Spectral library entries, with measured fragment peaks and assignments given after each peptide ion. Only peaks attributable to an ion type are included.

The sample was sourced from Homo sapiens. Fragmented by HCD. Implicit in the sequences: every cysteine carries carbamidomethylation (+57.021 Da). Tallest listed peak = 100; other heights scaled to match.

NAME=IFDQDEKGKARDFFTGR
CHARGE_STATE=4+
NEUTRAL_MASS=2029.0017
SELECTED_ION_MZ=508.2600
m=120.080 h=100 = F immonium
m=175.118 h=9 = y1
m=233.164 h=29 = a2
m=359.121 h=10 = int. DQD
m=552.277 h=19 = y14(3+)
m=577.804 h=32 = y10(2+)
m=590.621 h=56 = y15(3+)
m=627.321 h=8 = y5
m=639.643 h=58 = y16(3+)
m=641.855 h=11 = y11(2+)
m=706.374 h=23 = y12(2+)
m=763.887 h=29 = y13(2+)
m=827.912 h=14 = y14(2+)
m=885.434 h=11 = y15(2+)
ID confidence: near certain, 99%